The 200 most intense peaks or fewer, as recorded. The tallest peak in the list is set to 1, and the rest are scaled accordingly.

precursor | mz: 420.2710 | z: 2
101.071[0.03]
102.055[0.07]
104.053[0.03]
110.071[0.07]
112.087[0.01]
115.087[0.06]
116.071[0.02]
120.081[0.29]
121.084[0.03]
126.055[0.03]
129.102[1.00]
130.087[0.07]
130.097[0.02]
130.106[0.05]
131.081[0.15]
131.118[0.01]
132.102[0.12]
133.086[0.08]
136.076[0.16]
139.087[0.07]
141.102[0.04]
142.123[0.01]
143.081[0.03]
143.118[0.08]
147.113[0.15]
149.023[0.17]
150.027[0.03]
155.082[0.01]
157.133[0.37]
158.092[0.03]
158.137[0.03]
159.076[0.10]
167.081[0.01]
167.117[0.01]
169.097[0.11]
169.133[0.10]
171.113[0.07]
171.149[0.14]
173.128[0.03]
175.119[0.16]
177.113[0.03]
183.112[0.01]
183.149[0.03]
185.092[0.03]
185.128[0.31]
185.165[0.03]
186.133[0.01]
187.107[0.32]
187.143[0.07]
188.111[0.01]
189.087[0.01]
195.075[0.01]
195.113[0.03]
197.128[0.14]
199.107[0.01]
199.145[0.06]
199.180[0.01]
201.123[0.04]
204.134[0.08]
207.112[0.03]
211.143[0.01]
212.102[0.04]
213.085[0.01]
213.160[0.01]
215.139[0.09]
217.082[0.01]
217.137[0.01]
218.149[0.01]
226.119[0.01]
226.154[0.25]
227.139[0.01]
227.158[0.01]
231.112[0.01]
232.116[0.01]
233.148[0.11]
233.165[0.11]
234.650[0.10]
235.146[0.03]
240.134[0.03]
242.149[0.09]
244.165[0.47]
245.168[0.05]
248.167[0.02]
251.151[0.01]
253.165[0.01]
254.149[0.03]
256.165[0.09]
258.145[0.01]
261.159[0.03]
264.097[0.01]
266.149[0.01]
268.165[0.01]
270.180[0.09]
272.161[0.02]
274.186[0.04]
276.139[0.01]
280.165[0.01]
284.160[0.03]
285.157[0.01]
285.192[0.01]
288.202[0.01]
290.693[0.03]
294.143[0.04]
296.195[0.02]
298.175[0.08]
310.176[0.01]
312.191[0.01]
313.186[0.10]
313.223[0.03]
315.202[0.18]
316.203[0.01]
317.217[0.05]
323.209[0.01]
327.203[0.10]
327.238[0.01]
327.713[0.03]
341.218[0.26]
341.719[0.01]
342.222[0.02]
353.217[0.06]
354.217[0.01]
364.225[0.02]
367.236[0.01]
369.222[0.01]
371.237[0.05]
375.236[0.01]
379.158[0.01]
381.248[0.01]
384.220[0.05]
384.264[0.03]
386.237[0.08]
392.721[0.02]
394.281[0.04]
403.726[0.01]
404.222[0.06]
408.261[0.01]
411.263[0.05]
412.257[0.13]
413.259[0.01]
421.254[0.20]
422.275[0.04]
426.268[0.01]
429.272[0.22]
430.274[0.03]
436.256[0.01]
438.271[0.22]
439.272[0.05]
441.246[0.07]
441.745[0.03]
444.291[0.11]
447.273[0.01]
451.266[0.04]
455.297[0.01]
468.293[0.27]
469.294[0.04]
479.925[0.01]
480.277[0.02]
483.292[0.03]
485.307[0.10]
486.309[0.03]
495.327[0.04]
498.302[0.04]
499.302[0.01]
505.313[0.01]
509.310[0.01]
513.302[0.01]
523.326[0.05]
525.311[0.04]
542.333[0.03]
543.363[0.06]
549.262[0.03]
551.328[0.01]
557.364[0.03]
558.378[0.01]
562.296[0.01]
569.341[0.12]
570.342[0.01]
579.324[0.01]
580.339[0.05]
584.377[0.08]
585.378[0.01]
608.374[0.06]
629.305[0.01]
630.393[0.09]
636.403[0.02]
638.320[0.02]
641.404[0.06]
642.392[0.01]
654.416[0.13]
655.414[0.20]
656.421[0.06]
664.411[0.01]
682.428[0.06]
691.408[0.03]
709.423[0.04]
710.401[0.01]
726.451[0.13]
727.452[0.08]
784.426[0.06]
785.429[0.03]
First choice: IAAVVAAPK, 0.99
PTMs: none | Calculated mass: 838.5276 Da | Error: -0.2 ppm | Bond coverage: 8 of 8 | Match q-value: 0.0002 | Observed mass: 838.527 Da | Peptide ends: one end was not made by the enzyme | Stretches of unproven order: none
Labelled peaks: y1-H2O (129.102); y1-NH3 (130.087); y1-H2O isotope (130.106); y1 (147.113); a2 (157.133); a2 isotope (158.137); b2-H2O (167.117); b2 (185.128); b2 isotope (186.133); y2-H2O (226.154); y2-NH3 (227.139); y2-H2O isotope (227.158); internal-AAP (240.134); internal-AAV (242.149); y2 (244.165); y2 isotope (245.168); b3 (256.165); internal-AVV (270.180); y3-NH3 (298.175); y3 (315.202); y3 isotope (316.203); internal-AAVV (341.218); internal-AAVV isotope (342.222); y4 (386.237); p-H2O++ (411.263); y5 (485.307); y5 isotope (486.309); y6 (584.377); y6 isotope (585.378); y7 (655.414); y7 isotope (656.421); y8-NH3 (709.423); y8 (726.451); y8 isotope (727.452)

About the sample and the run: The sample comes from Drosophila melanogaster. Cleavage enzyme: trypsin. Mass spectrometer Q Exactive, fragmentation HCD.